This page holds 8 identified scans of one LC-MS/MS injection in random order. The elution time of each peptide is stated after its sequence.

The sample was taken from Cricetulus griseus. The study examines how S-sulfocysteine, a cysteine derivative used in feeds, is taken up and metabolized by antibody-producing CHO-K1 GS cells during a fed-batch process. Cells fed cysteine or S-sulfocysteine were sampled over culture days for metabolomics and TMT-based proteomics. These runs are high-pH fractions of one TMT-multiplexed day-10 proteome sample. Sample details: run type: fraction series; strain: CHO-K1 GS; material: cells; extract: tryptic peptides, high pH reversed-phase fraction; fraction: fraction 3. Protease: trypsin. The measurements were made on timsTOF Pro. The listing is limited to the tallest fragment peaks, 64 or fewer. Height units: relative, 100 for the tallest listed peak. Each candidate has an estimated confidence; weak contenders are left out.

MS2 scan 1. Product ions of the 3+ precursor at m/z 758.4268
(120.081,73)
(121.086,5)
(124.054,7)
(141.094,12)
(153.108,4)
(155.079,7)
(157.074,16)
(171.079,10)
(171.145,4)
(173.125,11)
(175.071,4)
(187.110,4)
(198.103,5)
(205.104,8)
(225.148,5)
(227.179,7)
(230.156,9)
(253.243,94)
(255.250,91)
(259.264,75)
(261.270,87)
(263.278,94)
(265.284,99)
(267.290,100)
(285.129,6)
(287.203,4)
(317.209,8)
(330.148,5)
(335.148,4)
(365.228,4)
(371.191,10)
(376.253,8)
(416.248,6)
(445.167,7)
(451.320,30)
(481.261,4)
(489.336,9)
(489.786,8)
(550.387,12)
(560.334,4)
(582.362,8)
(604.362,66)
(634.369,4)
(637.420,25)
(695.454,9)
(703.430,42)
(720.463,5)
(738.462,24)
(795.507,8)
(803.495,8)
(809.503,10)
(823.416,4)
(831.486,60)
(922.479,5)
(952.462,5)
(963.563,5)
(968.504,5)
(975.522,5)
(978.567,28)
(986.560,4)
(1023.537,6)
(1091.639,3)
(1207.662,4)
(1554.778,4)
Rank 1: [TMTpro]-ALDVQFLDSGNATSVK[TMTpro], confident
Explained peaks:
(120.081,73) imm F
(121.086,5) imm F M+1
(124.054,7) unassigned
(141.094,12) unassigned
(153.108,4) unassigned
(155.079,7) unassigned
(157.074,16) unassigned
(171.079,10) unassigned
(171.145,4) unassigned
(173.125,11) unassigned
(175.071,4) unassigned
(187.110,4) unassigned
(198.103,5) unassigned
(205.104,8) unassigned
(225.148,5) unassigned
(227.179,7) unassigned
(230.156,9) unassigned
(253.243,94) unassigned
(255.250,91) unassigned
(259.264,75) unassigned
(261.270,87) unassigned
(263.278,94) unassigned
(265.284,99) unassigned
(267.290,100) unassigned
(285.129,6) unassigned
(287.203,4) unassigned
(317.209,8) unassigned
(330.148,5) unassigned
(335.148,4) unassigned
(365.228,4) unassigned
(371.191,10) unassigned
(376.253,8) b1+
(416.248,6) unassigned
(445.167,7) unassigned
(451.320,30) y1+
(481.261,4) unassigned
(489.336,9) b2+
(489.786,8) unassigned
(550.387,12) y2+
(560.334,4) unassigned
(582.362,8) unassigned
(604.362,66) b3+
(634.369,4) unassigned
(637.420,25) y3+
(695.454,9) unassigned
(703.430,42) b4+
(720.463,5) y4-H2O+
(738.462,24) y4+
(795.507,8) unassigned
(803.495,8) a5+
(809.503,10) y5+
(823.416,4) unassigned
(831.486,60) b5+
(922.479,5) unassigned
(952.462,5) unassigned
(963.563,5) unassigned
(968.504,5) unassigned
(975.522,5) unassigned
(978.567,28) b6+
(986.560,4) unassigned
(1023.537,6) unassigned
(1091.639,3) b7+
(1207.662,4) unassigned
(1554.778,4) unassigned
RT: 130.9 min

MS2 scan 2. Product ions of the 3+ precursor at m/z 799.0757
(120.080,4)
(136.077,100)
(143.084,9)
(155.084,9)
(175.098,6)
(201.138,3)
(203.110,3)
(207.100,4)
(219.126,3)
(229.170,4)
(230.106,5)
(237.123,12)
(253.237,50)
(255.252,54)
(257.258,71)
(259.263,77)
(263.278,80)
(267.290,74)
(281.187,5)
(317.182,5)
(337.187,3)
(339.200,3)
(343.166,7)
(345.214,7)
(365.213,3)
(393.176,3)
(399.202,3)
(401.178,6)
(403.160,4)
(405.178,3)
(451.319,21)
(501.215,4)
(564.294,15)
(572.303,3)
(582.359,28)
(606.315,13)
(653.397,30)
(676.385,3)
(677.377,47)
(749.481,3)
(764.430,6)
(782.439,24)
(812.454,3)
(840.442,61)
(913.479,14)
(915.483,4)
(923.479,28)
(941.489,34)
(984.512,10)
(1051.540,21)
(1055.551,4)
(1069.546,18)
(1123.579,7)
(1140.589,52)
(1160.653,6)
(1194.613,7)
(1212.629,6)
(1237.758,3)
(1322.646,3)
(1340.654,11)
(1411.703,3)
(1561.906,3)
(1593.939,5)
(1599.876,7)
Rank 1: [TMTpro]-SGDLYTQAAEAAMEAMK[TMTpro], confident
Explained peaks:
(120.080,4) unassigned
(136.077,100) imm Y
(143.084,9) unassigned
(155.084,9) unassigned
(175.098,6) unassigned
(201.138,3) unassigned
(203.110,3) unassigned
(207.100,4) unassigned
(219.126,3) unassigned
(229.170,4) unassigned
(230.106,5) unassigned
(237.123,12) unassigned
(253.237,50) unassigned
(255.252,54) unassigned
(257.258,71) unassigned
(259.263,77) unassigned
(263.278,80) unassigned
(267.290,74) unassigned
(281.187,5) unassigned
(317.182,5) unassigned
(337.187,3) unassigned
(339.200,3) unassigned
(343.166,7) unassigned
(345.214,7) unassigned
(365.213,3) unassigned
(393.176,3) int(YTQ)
(399.202,3) unassigned
(401.178,6) unassigned
(403.160,4) unassigned
(405.178,3) unassigned
(451.319,21) y1+
(501.215,4) unassigned
(564.294,15) b3+
(572.303,3) unassigned
(582.359,28) y2+
(606.315,13) unassigned
(653.397,30) y3+
(676.385,3) unassigned
(677.377,47) b4+
(749.481,3) unassigned
(764.430,6) y4-H2O+
(782.439,24) y4+
(812.454,3) unassigned
(840.442,61) b5+
(913.479,14) y5+
(915.483,4) unassigned
(923.479,28) b6-H2O+
(941.489,34) b6+
(984.512,10) y6+
(1051.540,21) b7-H2O+
(1055.551,4) y7+
(1069.546,18) b7+
(1123.579,7) unassigned
(1140.589,52) b8+
(1160.653,6) unassigned
(1194.613,7) unassigned
(1212.629,6) unassigned
(1237.758,3) unassigned
(1322.646,3) b10-H2O+
(1340.654,11) b10+
(1411.703,3) b11+
(1561.906,3) unassigned
(1593.939,5) unassigned
(1599.876,7) unassigned
RT: 155.2 min

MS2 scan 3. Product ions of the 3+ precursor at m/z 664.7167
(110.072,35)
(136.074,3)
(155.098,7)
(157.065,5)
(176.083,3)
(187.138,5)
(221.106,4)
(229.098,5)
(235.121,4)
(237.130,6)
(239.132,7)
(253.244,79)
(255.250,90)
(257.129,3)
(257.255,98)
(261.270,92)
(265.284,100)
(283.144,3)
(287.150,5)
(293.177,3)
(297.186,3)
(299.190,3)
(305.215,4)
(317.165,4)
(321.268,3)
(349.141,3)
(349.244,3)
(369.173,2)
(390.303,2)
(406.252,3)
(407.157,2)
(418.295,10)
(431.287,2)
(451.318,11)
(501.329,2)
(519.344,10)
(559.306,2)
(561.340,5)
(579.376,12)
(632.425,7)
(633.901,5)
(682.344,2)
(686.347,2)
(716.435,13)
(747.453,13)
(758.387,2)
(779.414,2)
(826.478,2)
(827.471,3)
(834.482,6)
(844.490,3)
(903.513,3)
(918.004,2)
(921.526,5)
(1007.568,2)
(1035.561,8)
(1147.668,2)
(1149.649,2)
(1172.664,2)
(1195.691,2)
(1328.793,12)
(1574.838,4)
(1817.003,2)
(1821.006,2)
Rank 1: [TMTpro]-ITLDSSNLQHQK[TMTpro], confident
Explained peaks:
(110.072,35) imm H
(136.074,3) unassigned
(155.098,7) unassigned
(157.065,5) unassigned
(176.083,3) unassigned
(187.138,5) unassigned
(221.106,4) unassigned
(229.098,5) unassigned
(235.121,4) unassigned
(237.130,6) unassigned
(239.132,7) unassigned
(253.244,79) unassigned
(255.250,90) unassigned
(257.129,3) unassigned
(257.255,98) unassigned
(261.270,92) unassigned
(265.284,100) unassigned
(283.144,3) unassigned
(287.150,5) unassigned
(293.177,3) unassigned
(297.186,3) unassigned
(299.190,3) unassigned
(305.215,4) intact tag
(317.165,4) unassigned
(321.268,3) unassigned
(349.141,3) unassigned
(349.244,3) unassigned
(369.173,2) unassigned
(390.303,2) a1+
(406.252,3) unassigned
(407.157,2) unassigned
(418.295,10) b1+
(431.287,2) unassigned
(451.318,11) y1+
(501.329,2) b2-H2O+
(519.344,10) b2+
(559.306,2) unassigned
(561.340,5) unassigned
(579.376,12) y2+
(632.425,7) b3+
(633.901,5) unassigned
(682.344,2) unassigned
(686.347,2) unassigned
(716.435,13) y3+
(747.453,13) b4+
(758.387,2) unassigned
(779.414,2) y11-NH3++
(826.478,2) y4-H2O+
(827.471,3) y4-NH3+
(834.482,6) b5+
(844.490,3) y4+
(903.513,3) b6-H2O+
(918.004,2) unassigned
(921.526,5) b6+
(1007.568,2) a7+
(1035.561,8) b7+
(1147.668,2) unassigned
(1149.649,2) unassigned
(1172.664,2) unassigned
(1195.691,2) unassigned
(1328.793,12) unassigned
(1574.838,4) y11+
(1817.003,2) unassigned
(1821.006,2) unassigned
RT: 83.8 min

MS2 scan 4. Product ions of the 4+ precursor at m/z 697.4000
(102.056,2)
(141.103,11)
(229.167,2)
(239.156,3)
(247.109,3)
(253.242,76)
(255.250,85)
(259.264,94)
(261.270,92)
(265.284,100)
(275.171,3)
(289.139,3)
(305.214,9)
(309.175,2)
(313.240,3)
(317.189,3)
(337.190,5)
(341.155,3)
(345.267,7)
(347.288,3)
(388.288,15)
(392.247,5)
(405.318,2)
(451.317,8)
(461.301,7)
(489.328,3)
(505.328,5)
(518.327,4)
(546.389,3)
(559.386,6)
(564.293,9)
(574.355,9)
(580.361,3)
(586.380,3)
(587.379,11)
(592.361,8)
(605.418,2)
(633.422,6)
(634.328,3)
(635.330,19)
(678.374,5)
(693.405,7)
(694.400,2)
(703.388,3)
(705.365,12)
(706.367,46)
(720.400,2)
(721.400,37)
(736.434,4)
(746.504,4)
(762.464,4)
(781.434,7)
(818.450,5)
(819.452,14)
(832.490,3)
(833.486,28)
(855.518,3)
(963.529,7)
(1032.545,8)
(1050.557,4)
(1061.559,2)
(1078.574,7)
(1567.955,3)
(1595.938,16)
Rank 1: [TMTpro]-SLSELESLK[TMTpro]LPAESNEK[TMTpro], confident
Explained peaks:
(102.056,2) imm E
(141.103,11) unassigned
(229.167,2) unassigned
(239.156,3) unassigned
(247.109,3) unassigned
(253.242,76) unassigned
(255.250,85) unassigned
(259.264,94) unassigned
(261.270,92) unassigned
(265.284,100) unassigned
(275.171,3) unassigned
(289.139,3) unassigned
(305.214,9) intact tag
(309.175,2) unassigned
(313.240,3) unassigned
(317.189,3) unassigned
(337.190,5) unassigned
(341.155,3) unassigned
(345.267,7) unassigned
(347.288,3) unassigned
(388.288,15) unassigned
(392.247,5) b1+
(405.318,2) unassigned
(451.317,8) y1+
(461.301,7) unassigned
(489.328,3) unassigned
(505.328,5) b2+
(518.327,4) unassigned
(546.389,3) unassigned
(559.386,6) unassigned
(564.293,9) unassigned
(574.355,9) b3-H2O+
(580.361,3) y2+
(586.380,3) unassigned
(587.379,11) unassigned
(592.361,8) b3+
(605.418,2) unassigned
(633.422,6) unassigned
(634.328,3) unassigned
(635.330,19) unassigned
(678.374,5) unassigned
(693.405,7) a4+
(694.400,2) y3+
(703.388,3) b4-H2O+
(705.365,12) unassigned
(706.367,46) unassigned
(720.400,2) unassigned
(721.400,37) b4+
(736.434,4) unassigned
(746.504,4) unassigned
(762.464,4) unassigned
(781.434,7) y4+
(818.450,5) unassigned
(819.452,14) unassigned
(832.490,3) unassigned
(833.486,28) unassigned
(855.518,3) unassigned
(963.529,7) b6+
(1032.545,8) b7-H2O+
(1050.557,4) b7+
(1061.559,2) unassigned
(1078.574,7) y7+
(1567.955,3) a9+
(1595.938,16) b9+
RT: 127.7 min

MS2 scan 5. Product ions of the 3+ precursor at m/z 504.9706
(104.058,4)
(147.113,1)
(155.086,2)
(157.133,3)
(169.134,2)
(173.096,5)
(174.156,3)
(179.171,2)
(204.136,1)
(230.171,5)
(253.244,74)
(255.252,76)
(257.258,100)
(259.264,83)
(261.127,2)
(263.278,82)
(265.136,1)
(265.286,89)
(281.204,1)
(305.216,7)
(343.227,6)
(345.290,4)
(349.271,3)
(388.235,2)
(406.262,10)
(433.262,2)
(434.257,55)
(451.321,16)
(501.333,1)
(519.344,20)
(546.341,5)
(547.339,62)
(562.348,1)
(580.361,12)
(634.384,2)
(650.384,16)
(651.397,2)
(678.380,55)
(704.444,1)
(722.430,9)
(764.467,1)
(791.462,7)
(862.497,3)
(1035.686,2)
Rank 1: [TMTpro]-EIMIAAEK[TMTpro], confident
Explained peaks:
(104.058,4) unassigned
(147.113,1) unassigned
(155.086,2) unassigned
(157.133,3) unassigned
(169.134,2) unassigned
(173.096,5) unassigned
(174.156,3) unassigned
(179.171,2) unassigned
(204.136,1) unassigned
(230.171,5) unassigned
(253.244,74) unassigned
(255.252,76) unassigned
(257.258,100) unassigned
(259.264,83) unassigned
(261.127,2) unassigned
(263.278,82) unassigned
(265.136,1) unassigned
(265.286,89) unassigned
(281.204,1) unassigned
(305.216,7) intact tag
(343.227,6) unassigned
(345.290,4) unassigned
(349.271,3) unassigned
(388.235,2) unassigned
(406.262,10) a1+
(433.262,2) unassigned
(434.257,55) b1+
(451.321,16) y1+
(501.333,1) unassigned
(519.344,20) a2+
(546.341,5) unassigned
(547.339,62) b2+
(562.348,1) y2-H2O+
(580.361,12) y2+
(634.384,2) unassigned
(650.384,16) a3+
(651.397,2) y3+
(678.380,55) b3+
(704.444,1) unassigned
(722.430,9) y4+
(764.467,1) unassigned
(791.462,7) b4+
(862.497,3) b5+
(1035.686,2) unassigned
RT: 100.7 min

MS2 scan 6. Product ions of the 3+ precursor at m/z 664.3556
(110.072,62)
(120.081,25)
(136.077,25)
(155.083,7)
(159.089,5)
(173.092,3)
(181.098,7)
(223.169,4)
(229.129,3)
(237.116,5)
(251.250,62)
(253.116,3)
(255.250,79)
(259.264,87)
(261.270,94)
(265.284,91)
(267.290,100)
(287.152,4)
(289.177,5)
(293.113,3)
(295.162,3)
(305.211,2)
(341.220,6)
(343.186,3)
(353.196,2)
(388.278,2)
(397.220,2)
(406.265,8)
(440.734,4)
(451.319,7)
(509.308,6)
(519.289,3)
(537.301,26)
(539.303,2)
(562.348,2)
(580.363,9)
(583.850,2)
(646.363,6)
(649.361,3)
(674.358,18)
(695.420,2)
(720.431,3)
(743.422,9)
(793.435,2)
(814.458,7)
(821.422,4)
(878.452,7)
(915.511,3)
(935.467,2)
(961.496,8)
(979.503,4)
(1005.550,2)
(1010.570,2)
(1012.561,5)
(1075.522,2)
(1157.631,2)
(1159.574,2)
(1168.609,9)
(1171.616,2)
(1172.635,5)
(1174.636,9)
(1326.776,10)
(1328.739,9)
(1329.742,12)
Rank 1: [TMTpro]-TMHFGTPTAYEK[TMTpro], confident
Explained peaks:
(110.072,62) imm H
(120.081,25) imm F
(136.077,25) imm Y
(155.083,7) unassigned
(159.089,5) unassigned
(173.092,3) unassigned
(181.098,7) unassigned
(223.169,4) unassigned
(229.129,3) unassigned
(237.116,5) unassigned
(251.250,62) unassigned
(253.116,3) unassigned
(255.250,79) unassigned
(259.264,87) unassigned
(261.270,94) unassigned
(265.284,91) unassigned
(267.290,100) unassigned
(287.152,4) unassigned
(289.177,5) unassigned
(293.113,3) unassigned
(295.162,3) unassigned
(305.211,2) intact tag
(341.220,6) unassigned
(343.186,3) unassigned
(353.196,2) unassigned
(388.278,2) unassigned
(397.220,2) unassigned
(406.265,8) b1+
(440.734,4) unassigned
(451.319,7) y1+
(509.308,6) a2+
(519.289,3) b2-H2O+
(537.301,26) b2+
(539.303,2) unassigned
(562.348,2) y2-H2O+
(580.363,9) y2+
(583.850,2) unassigned
(646.363,6) a3+
(649.361,3) unassigned
(674.358,18) b3+
(695.420,2) unassigned
(720.431,3) unassigned
(743.422,9) y3+
(793.435,2) a4+
(814.458,7) y4+
(821.422,4) b4+
(878.452,7) b5+
(915.511,3) y5+
(935.467,2) unassigned
(961.496,8) b6-H2O+
(979.503,4) b6+
(1005.550,2) unassigned
(1010.570,2) unassigned
(1012.561,5) y6+
(1075.522,2) unassigned
(1157.631,2) unassigned
(1159.574,2) b8-H2O+
(1168.609,9) unassigned
(1171.616,2) unassigned
(1172.635,5) unassigned
(1174.636,9) unassigned
(1326.776,10) unassigned
(1328.739,9) unassigned
(1329.742,12) unassigned
RT: 86.8 min

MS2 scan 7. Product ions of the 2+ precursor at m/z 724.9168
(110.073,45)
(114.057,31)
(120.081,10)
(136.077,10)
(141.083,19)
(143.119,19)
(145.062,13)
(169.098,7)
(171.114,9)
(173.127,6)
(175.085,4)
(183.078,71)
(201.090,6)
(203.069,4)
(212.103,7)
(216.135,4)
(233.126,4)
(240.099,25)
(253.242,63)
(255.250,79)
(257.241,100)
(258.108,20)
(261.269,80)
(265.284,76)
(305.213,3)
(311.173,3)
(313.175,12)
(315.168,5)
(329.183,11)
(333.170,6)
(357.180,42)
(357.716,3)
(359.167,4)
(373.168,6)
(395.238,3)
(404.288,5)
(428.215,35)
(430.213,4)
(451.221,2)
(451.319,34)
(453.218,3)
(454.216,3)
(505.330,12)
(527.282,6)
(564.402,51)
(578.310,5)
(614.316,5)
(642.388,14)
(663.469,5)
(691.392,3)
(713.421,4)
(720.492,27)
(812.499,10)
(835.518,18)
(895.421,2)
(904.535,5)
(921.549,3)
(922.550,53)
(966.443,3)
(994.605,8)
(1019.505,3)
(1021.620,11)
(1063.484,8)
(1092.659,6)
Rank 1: [Acetyl]-ASGVAVSDGVIK[TMTpro], confident
Explained peaks:
(110.073,45) unassigned
(114.057,31) b1+
(120.081,10) unassigned
(136.077,10) unassigned
(141.083,19) unassigned
(143.119,19) unassigned
(145.062,13) unassigned
(169.098,7) unassigned
(171.114,9) unassigned
(173.127,6) unassigned
(175.085,4) unassigned
(183.078,71) b2-H2O+
(201.090,6) b2+
(203.069,4) unassigned
(212.103,7) unassigned
(216.135,4) unassigned
(233.126,4) unassigned
(240.099,25) b3-H2O+
(253.242,63) unassigned
(255.250,79) unassigned
(257.241,100) unassigned
(258.108,20) b3+
(261.269,80) unassigned
(265.284,76) unassigned
(305.213,3) intact tag
(311.173,3) unassigned
(313.175,12) unassigned
(315.168,5) int(SGVA)
(329.183,11) a4+
(333.170,6) unassigned
(357.180,42) b4+
(357.716,3) unassigned
(359.167,4) unassigned
(373.168,6) unassigned
(395.238,3) unassigned
(404.288,5) unassigned
(428.215,35) b5+
(430.213,4) unassigned
(451.221,2) unassigned
(451.319,34) y1+
(453.218,3) unassigned
(454.216,3) unassigned
(505.330,12) unassigned
(527.282,6) b6+
(564.402,51) y2+
(578.310,5) unassigned
(614.316,5) b7+
(642.388,14) unassigned
(663.469,5) y3+
(691.392,3) unassigned
(713.421,4) unassigned
(720.492,27) y4+
(812.499,10) unassigned
(835.518,18) y5+
(895.421,2) unassigned
(904.535,5) y6-H2O+
(921.549,3) unassigned
(922.550,53) y6+
(966.443,3) unassigned
(994.605,8) unassigned
(1019.505,3) unassigned
(1021.620,11) y7+
(1063.484,8) unassigned
(1092.659,6) y8+
RT: 104.7 min

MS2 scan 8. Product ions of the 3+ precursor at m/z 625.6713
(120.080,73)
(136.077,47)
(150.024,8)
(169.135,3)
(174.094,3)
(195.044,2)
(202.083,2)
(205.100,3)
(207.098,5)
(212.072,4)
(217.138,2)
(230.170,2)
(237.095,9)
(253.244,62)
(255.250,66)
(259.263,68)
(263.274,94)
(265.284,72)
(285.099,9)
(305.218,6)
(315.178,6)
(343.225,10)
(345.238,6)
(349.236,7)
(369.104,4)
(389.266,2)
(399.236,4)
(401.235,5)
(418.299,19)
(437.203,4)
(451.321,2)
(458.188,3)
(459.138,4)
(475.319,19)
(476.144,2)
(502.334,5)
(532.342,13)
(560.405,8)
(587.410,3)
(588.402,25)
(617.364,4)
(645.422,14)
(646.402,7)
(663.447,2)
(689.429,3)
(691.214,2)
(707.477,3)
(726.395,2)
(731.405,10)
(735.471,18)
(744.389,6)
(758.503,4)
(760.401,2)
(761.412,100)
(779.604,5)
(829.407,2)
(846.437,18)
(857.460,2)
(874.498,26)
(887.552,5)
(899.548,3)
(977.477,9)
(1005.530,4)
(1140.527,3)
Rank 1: [TMTpro]-IGLFYMDNDLITR, confident
Explained peaks:
(120.080,73) imm F
(136.077,47) imm Y
(150.024,8) unassigned
(169.135,3) unassigned
(174.094,3) unassigned
(195.044,2) unassigned
(202.083,2) unassigned
(205.100,3) unassigned
(207.098,5) unassigned
(212.072,4) unassigned
(217.138,2) unassigned
(230.170,2) unassigned
(237.095,9) unassigned
(253.244,62) unassigned
(255.250,66) unassigned
(259.263,68) unassigned
(263.274,94) unassigned
(265.284,72) unassigned
(285.099,9) unassigned
(305.218,6) unassigned
(315.178,6) unassigned
(343.225,10) unassigned
(345.238,6) unassigned
(349.236,7) unassigned
(369.104,4) unassigned
(389.266,2) unassigned
(399.236,4) unassigned
(401.235,5) unassigned
(418.299,19) b1+
(437.203,4) unassigned
(451.321,2) unassigned
(458.188,3) int(DNDL)
(459.138,4) unassigned
(475.319,19) b2+
(476.144,2) int(MDND)
(502.334,5) y4+
(532.342,13) unassigned
(560.405,8) a3+
(587.410,3) unassigned
(588.402,25) b3+
(617.364,4) y5+
(645.422,14) unassigned
(646.402,7) unassigned
(663.447,2) unassigned
(689.429,3) unassigned
(691.214,2) unassigned
(707.477,3) a4+
(726.395,2) unassigned
(731.405,10) y6+
(735.471,18) b4+
(744.389,6) unassigned
(758.503,4) unassigned
(760.401,2) unassigned
(761.412,100) unassigned
(779.604,5) unassigned
(829.407,2) y7-NH3+
(846.437,18) y7+
(857.460,2) unassigned
(874.498,26) unassigned
(887.552,5) unassigned
(899.548,3) unassigned
(977.477,9) y8+
(1005.530,4) unassigned
(1140.527,3) y9+
RT: 156.6 min